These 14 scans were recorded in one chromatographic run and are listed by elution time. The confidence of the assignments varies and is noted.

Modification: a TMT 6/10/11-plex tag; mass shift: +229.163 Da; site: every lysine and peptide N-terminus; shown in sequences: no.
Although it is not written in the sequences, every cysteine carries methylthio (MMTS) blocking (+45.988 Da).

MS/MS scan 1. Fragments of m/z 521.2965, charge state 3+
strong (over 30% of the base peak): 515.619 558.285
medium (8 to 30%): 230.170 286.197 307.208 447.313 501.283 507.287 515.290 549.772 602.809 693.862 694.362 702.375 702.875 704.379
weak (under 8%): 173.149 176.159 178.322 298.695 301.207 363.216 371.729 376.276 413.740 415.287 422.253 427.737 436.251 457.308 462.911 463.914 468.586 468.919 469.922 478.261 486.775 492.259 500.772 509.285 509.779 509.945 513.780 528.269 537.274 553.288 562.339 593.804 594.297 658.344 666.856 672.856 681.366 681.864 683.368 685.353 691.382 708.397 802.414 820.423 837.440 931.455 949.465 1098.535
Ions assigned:
230.170,intact tag
298.695,b(3)-NH3 2+
301.207,b(1)
307.208,b(3) 2+
363.216,b(4)-NH3 2+
371.729,b(4) 2+
376.276,y(1)
427.737,b(5)-NH3 2+
436.251,b(5) 2+
447.313,y(2)
457.308,b(2)
492.259,b(6)-NH3 2+
500.772,b(6) 2+
515.290,parent-H2O 3+
515.619,parent-NH3 3+
549.772,b(7)-NH3 2+
553.288,y(7) 2+
558.285,b(7) 2+
562.339,y(3)
593.804,b(8) 2+
691.382,y(4)
802.414,y(5)-H2O
820.423,y(5)
931.455,y(6)-H2O
949.465,y(6)
1098.535,b(7)-NH3
Peptide call: ARREEEDAK
Reliability: 99%

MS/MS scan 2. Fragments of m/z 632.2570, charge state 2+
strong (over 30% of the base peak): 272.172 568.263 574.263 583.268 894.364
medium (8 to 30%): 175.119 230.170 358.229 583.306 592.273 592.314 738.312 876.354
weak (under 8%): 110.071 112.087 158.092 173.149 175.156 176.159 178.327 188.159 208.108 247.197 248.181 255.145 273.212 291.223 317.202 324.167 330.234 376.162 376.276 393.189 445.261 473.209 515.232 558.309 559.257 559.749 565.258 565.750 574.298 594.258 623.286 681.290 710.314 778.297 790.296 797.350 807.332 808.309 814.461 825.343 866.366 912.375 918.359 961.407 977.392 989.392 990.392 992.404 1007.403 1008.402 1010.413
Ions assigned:
112.087,imm(R-NH3)
158.092,y(1)-NH3
175.119,y(1)
230.170,intact tag
255.145,y(2)-NH3
272.172,y(2)
330.234,a(1)
358.229,b(1)
445.261,b(2)
583.268,parent-H3PO4 2+
594.258,b(3)
681.290,b(4)
710.314,a(5)
738.312,b(5)
797.350,a(6)
807.332,b(6)-H2O
808.309,b(6)-NH3
825.343,b(6)
894.364,b(7)-H3PO4
Peptide call: QSCSGSS(ph)PR
Reliability: 99%

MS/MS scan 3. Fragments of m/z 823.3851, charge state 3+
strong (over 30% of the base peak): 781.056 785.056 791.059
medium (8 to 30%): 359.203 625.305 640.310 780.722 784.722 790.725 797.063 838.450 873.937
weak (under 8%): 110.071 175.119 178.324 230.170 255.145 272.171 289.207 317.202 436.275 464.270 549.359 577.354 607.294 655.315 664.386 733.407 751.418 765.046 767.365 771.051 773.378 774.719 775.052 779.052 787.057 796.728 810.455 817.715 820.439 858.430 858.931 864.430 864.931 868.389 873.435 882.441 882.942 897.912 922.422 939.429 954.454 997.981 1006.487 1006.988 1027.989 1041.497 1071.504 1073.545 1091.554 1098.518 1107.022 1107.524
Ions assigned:
110.071,imm(H)
175.119,y(1)
230.170,intact tag
255.145,y(2)-NH3
272.171,y(2)
289.207,a(1)
317.202,b(1)
359.203,y(3)
436.275,a(2)
464.270,b(2)
549.359,a(3)
577.354,b(3)
607.294,y(5)-H2O
625.305,y(5)
640.310,y(11) 2+
655.315,PSRAQD internal
664.386,b(4)
733.407,b(5)-H2O
751.418,b(5)
790.725,parent-H3PO4 3+
810.455,a(6)
817.715,parent-NH3 3+
820.439,b(6)-H2O
838.450,b(6)
868.389,y(7)
873.435,b(15)-H3PO4 2+
873.937,b(15)-H3PO4 2+ iso1
922.422,b(15) 2+
939.429,y(8)
1006.487,b(17)-H3PO4 2+
1006.988,b(17)-H3PO4 2+ iso1
1091.554,b(9)-H3PO4
1098.518,b(19)-H3PO4 2+
Peptide call: SFISSSPSS(ph)PSRAQDHESPR
Reliability: 75%
Could also be: SFISSSPS(ph)SPSRAQDHESPR - 20%
Too few site-determining ions to place the modification firmly.

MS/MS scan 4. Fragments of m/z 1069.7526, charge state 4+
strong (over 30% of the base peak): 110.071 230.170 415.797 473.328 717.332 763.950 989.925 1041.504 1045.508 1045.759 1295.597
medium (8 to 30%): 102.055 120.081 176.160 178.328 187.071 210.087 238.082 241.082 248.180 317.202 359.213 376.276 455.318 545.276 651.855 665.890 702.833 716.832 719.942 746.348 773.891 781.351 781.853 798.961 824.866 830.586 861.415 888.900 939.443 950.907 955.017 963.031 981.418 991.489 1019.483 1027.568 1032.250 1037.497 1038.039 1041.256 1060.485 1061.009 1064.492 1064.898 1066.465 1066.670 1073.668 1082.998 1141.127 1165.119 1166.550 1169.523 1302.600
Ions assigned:
102.055,imm(E)
110.071,imm(H)
120.081,imm(F)
230.170,intact tag
359.213,b(1)
376.276,y(1)
415.797,y(3) 2+
455.318,y(2)-H2O
473.328,y(2)
545.276,b(3)
665.890,y(7) 2+
716.832,b(11) 2+
717.332,b(11) 2+ iso1
763.950,y(9) 2+
781.351,b(12) 2+
781.853,b(12) 2+ iso1
824.866,b(13) 2+
830.586,y(3)
861.415,b(6)
888.900,b(14) 2+
963.031,y(13)-H3PO4 2+
981.418,b(16)-NH3 2+
989.925,b(16) 2+
991.489,a(8)
1019.483,b(8)
1073.668,y(5)
1166.550,b(9)
1295.597,b(10)
Peptide call: EGETQSGTFEHESQSDFQNSQS(ph)PVQEQDKPK
Reliability: 75%
Could also be: EGETQSGTFEHESQSDFQNS(ph)QSPVQEQDKPK - 25%
Too few site-determining ions to place the modification firmly.

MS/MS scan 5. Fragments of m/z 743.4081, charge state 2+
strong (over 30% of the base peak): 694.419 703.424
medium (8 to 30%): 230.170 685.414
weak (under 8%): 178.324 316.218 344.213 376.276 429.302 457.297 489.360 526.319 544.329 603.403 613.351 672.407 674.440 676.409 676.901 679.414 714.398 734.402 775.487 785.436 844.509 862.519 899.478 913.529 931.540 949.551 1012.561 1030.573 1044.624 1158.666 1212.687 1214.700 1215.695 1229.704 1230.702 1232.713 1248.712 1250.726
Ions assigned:
230.170,intact tag
316.218,a(1)
344.213,b(1)
376.276,y(1)
429.302,a(2)
457.297,b(2)
489.360,y(2)
526.319,b(3)-H3PO4
603.403,y(3)
613.351,b(4)-H3PO4
674.440,y(4)
694.419,parent-H3PO4 2+
714.398,b(5)-H3PO4
734.402,parent-H2O 2+
775.487,y(5)
785.436,b(6)-H3PO4
844.509,y(6)-H2O
862.519,y(6)
899.478,b(7)-H3PO4
931.540,y(7)-H3PO4
1012.561,b(8)-H3PO4
1044.624,y(8)-H3PO4
Peptide call: NLS(ph)STANLK
Reliability: 75%
Could also be: NLSS(ph)TANLK - 20%
Too few site-determining ions to place the modification firmly.

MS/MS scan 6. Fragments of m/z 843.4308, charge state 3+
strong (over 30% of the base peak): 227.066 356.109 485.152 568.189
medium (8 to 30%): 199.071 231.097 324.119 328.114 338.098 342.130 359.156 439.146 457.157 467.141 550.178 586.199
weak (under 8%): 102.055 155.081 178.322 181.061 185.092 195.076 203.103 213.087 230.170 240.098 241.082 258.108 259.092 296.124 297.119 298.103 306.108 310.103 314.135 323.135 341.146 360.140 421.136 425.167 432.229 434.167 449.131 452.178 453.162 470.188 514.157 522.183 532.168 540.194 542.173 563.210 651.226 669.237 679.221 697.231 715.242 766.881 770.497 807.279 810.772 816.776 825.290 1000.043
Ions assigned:
230.170,intact tag
432.229,b(2)
766.881,b(12)-H3PO4 2+
770.497,y(5)
810.772,parent-H3PO4 3+
1000.043,y(16)-H3PO4 2+
Peptide call: SDPS(ph)LTSQRSFDQPPLSK
Reliability: 30%
Could also be: SDPSLT(ph)SQRSFDQPPLSK - 10%; SDPSLTSQRS(ph)FDQPPLSK - 10%; SDPSLTS(ph)QRSFDQPPLSK - 5%
Too few site-determining ions to place the modification firmly.

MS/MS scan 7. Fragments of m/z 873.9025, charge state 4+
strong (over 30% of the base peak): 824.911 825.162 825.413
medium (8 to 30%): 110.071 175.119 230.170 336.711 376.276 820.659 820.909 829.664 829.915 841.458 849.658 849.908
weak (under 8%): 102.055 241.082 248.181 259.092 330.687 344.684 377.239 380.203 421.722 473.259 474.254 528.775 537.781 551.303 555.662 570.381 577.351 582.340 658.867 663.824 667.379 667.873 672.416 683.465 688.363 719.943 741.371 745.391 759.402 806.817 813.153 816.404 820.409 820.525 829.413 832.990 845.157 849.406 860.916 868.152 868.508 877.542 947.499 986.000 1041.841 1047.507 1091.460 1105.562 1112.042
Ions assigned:
102.055,imm(E)
110.071,imm(H)
175.119,y(1)
230.170,intact tag
336.711,y(5) 2+
344.684,b(4) 2+
377.239,b(1)
380.203,b(5) 2+
421.722,b(6)-H3PO4 2+
473.259,y(8) 2+
528.775,y(9)-H2O 2+
537.781,y(9) 2+
551.303,b(3)
663.824,y(11) 2+
672.416,y(5)
688.363,b(4)
745.391,b(12)-H3PO4 2+
759.402,b(5)
849.406,parent-H3PO4 4+
849.658,parent-H3PO4 4+ iso1
849.908,parent-H3PO4 4+ iso2
860.916,y(15)-H2O 2+
Peptide call: FSSHAT(ph)FSLSGRS(ph)PSVEHDEASDLEVRR
Reliability: 30%
Could also be: FSSHAT(ph)FSLSGRSPS(ph)VEHDEASDLEVRR - 25%; FSSHATFSLSGRS(ph)PS(ph)VEHDEASDLEVRR - 5%; FSSHATFS(ph)LSGRS(ph)PSVEHDEASDLEVRR - 5%
Too few site-determining ions to place the modification firmly.

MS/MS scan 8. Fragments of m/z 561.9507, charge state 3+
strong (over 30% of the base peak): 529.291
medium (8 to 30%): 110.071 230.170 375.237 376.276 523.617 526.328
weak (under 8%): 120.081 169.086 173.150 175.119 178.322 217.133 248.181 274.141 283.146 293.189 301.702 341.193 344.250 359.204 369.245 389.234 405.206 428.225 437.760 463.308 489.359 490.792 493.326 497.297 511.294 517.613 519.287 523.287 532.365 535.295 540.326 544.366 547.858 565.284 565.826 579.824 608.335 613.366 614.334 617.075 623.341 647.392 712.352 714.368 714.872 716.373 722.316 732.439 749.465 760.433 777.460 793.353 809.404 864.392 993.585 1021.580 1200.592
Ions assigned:
110.071,imm(H)
120.081,imm(F)
175.119,y(1)
230.170,intact tag
283.146,y(5)-H3PO4 2+
341.193,y(3)-H2O
359.204,y(3)
389.234,b(4) 2+
405.206,y(7)-H3PO4 2+
428.225,y(4)-H3PO4
437.760,b(5) 2+
511.294,b(6) 2+
529.291,parent-H3PO4 3+
565.284,y(5)-H3PO4
579.824,b(7) 2+
613.366,b(3)-NH3
614.334,b(8)-H3PO4 2+
712.352,y(6)-H3PO4
749.465,a(4)
760.433,b(4)-NH3
777.460,b(4)
809.404,y(7)-H3PO4
993.585,a(6)
1021.580,b(6)
1200.592,y(10)-H3PO4
Peptide call: RPFFPFHS(ph)PSR
Reliability: 98%

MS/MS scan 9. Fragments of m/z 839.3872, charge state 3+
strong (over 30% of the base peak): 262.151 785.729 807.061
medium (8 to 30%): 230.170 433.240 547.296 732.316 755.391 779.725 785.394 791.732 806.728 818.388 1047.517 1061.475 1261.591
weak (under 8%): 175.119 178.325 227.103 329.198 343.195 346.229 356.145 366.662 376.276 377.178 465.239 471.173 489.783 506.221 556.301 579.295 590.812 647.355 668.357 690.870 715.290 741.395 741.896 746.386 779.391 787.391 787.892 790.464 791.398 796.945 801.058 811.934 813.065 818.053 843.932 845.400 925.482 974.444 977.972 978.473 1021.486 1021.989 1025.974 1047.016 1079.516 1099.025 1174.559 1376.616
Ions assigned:
175.119,y(1)
230.170,intact tag
262.151,y(2)
356.145,PEE internal
366.662,y(6) 2+
377.178,y(3)
465.239,b(6)-H3PO4 2+
471.173,PEED internal
506.221,y(4)
579.295,b(8)-H3PO4 2+
715.290,y(6)-NH3
732.316,y(6)
787.391,b(12)-H3PO4 2+
787.892,b(12)-H3PO4 2+ iso1
806.728,parent-H3PO4 3+
818.053,parent-CH4SO 3+
843.932,b(13)-H3PO4 2+
845.400,y(7)
974.444,y(8)
977.972,y(17)-H3PO4 2+
978.473,y(17)-H3PO4 2+ iso1
1061.475,y(9)
1174.559,y(10)
1261.591,y(11)
1376.616,y(12)
Peptide call: M(ox)SREPT(ph)LDSISELPEEDSR
Reliability: 60%
Could also be: M(ox)S(ph)REPTLDSISELPEEDSR - 35%
Too few site-determining ions to place the modification firmly.

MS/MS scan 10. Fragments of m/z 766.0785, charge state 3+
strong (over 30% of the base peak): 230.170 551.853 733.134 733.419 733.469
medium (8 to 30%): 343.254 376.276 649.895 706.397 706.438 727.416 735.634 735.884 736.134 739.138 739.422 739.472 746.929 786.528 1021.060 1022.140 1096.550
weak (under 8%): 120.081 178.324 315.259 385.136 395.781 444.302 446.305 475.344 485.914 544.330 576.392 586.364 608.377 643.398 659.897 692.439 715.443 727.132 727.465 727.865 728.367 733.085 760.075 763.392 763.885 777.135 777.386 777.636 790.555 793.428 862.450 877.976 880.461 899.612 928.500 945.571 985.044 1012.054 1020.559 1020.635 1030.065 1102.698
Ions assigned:
120.081,imm(F)
230.170,intact tag
315.259,a(1)
343.254,b(1)
376.276,y(1)
395.781,y(3) 2+
444.302,b(2)
446.305,y(4) 2+
551.853,y(6) 2+
586.364,y(7)-H3PO4 2+
659.897,y(8)-H3PO4 2+
706.397,b(4)
733.419,parent-H3PO4 3+
746.929,y(10)-H3PO4 2+
760.075,parent-H2O 3+
790.555,y(3)
793.428,b(5)
862.450,b(6)-H2O
877.976,y(12)-H3PO4 2+
880.461,b(6)
928.500,y(13)-H3PO4 2+
1096.550,b(8)-H3PO4
1102.698,y(6)
Peptide call: LTFDSSFS(ph)PNTGKK
Reliability: 99%

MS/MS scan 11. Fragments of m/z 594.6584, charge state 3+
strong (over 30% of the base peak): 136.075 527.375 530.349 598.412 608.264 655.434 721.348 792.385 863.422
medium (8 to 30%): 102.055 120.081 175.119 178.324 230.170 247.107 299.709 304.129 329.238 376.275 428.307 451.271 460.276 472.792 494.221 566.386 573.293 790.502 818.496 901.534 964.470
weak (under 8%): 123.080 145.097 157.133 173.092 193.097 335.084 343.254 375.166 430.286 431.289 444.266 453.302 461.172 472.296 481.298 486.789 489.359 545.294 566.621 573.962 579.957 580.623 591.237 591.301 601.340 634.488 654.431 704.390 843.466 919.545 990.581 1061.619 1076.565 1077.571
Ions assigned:
136.075,imm(Y)
145.097,TA-CO internal
173.092,TA internal
175.119,y(1)
230.170,intact tag
329.238,b(1)
335.084,NCA internal
428.307,b(2)
494.221,y(4)
527.375,b(3)
591.237,y(5)-NH3
598.412,b(4)
608.264,y(5)
655.434,b(5)
721.348,y(6)
790.502,a(6)
792.385,y(7)
818.496,b(6)
863.422,y(8)
901.534,b(7)-H2O
919.545,b(7)
964.470,y(9)
990.581,b(8)
1061.619,b(9)
Peptide call: VVVAGYTAALNCAVR
Reliability: 99%

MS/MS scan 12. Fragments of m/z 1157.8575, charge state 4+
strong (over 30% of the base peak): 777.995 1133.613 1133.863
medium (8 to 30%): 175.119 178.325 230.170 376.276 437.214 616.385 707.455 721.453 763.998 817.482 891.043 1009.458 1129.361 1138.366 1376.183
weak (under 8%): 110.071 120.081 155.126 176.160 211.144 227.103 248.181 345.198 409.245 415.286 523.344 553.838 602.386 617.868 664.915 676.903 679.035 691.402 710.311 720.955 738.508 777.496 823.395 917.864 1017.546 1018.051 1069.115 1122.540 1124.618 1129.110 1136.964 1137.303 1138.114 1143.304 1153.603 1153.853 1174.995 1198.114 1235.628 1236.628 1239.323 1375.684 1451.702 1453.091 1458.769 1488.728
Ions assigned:
120.081,imm(F)
175.119,y(1)
230.170,intact tag
345.198,b(1)
409.245,b(3) 2+
437.214,y(3)
616.385,b(5) 2+
664.915,b(6) 2+
710.311,y(6)
721.453,b(7) 2+
777.995,b(8) 2+
817.482,b(3)
823.395,y(7)
891.043,b(10) 2+
1009.458,y(9)
1122.540,y(10)
1153.603,parent-NH3 4+
1153.853,parent-NH3 4+ iso1
1198.114,y(20)-H3PO4 2+
1235.628,y(11)
1236.628,y(11) iso1
1375.684,y(23)-H3PO4 2+
1451.702,y(13)
1488.728,y(25)-H3PO4 2+
Peptide call: DKDGKPLLPEPEETSKS(ph)LSESELIGELSADFDR
Reliability: 30%
Could also be: DKDGKPLLPEPEETSKSLS(ph)ESELIGELSADFDR - 25%; DKDGKPLLPEPEETS(ph)KSLSESELIGELSADFDR - 25%; DKDGKPLLPEPEET(ph)SKSLSESELIGELSADFDR - 15%
Too few site-determining ions to place the modification firmly.

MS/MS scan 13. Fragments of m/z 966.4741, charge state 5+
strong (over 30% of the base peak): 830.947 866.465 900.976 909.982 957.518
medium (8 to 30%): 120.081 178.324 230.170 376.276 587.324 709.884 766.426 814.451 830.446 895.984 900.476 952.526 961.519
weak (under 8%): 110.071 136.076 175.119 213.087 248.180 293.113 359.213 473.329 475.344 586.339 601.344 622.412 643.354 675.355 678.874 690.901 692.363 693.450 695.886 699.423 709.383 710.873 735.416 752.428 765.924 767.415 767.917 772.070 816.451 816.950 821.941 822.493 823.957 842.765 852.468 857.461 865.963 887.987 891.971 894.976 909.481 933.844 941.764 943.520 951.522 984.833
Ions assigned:
110.071,imm(H)
120.081,imm(F)
136.076,imm(Y)
175.119,y(1)
230.170,intact tag
586.339,b(3)
699.423,b(4)
772.070,y(17) 3+
814.451,b(5)
842.765,y(19) 3+
961.519,b(6)
Peptide call: LNEIDFYEAFMEEPMTIPDKPNSEEEIVSFVEEHRR
Reliability: 60%

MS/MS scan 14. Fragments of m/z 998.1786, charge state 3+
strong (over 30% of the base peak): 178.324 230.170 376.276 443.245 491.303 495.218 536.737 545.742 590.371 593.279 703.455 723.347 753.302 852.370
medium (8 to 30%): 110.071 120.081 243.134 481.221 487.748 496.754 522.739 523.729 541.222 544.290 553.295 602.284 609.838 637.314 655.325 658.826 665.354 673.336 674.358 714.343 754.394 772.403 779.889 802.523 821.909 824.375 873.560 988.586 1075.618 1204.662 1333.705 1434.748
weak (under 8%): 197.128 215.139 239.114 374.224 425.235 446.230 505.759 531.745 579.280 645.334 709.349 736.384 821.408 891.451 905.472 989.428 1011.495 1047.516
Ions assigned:
110.071,imm(H)
197.128,TL-H2O internal
215.139,TL internal
230.170,intact tag
239.114,HT internal
243.134,LE internal
374.224,b(2)
376.276,y(1)
443.245,b(3)-H3PO4
446.230,b(7)-H3PO4 2+
491.303,y(2)
495.218,b(7) 2+
496.754,b(8)-H3PO4 2+
536.737,b(8)-H2O 2+
541.222,b(3)
545.742,b(8) 2+
553.295,b(9)-H3PO4 2+
590.371,y(3)
593.279,b(9)-H2O 2+
602.284,b(9) 2+
609.838,b(10)-H3PO4 2+
655.325,b(5)-H3PO4
658.826,b(10) 2+
674.358,b(11)-H3PO4 2+
703.455,y(4)
714.343,b(11)-H2O 2+
723.347,b(11) 2+
753.302,b(5)
754.394,b(6)-H3PO4
779.889,b(12) 2+
802.523,y(5)
821.408,b(13)-H2O 2+
821.909,b(13)-H2O 2+ iso1
824.375,a(6)
852.370,b(6)
873.560,y(6)
891.451,b(7)-H3PO4
988.586,y(7)
989.428,b(7)
1011.495,b(17)-H3PO4 2+
1075.618,y(8)
1204.662,y(9)
1333.705,y(10)
1434.748,y(11)
Peptide call: GSS(ph)PDVHTLLEITEESDAVLVDK
Reliability: 98%

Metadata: The specimen is from Mus musculus. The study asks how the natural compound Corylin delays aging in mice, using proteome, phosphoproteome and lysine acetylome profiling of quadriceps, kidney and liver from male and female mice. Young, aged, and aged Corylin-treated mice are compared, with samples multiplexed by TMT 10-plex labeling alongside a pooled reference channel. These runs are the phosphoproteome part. The sample: strain: C57BL/6J; material: quadriceps muscle; extract: TiO2 phosphopeptide enrichment (acetyl-lysine flow-through); sex: male; mixed groups: young, aged, aged + Corylin, pooled reference. enzyme=trypsin. Instrument | Orbitrap Fusion Lumos.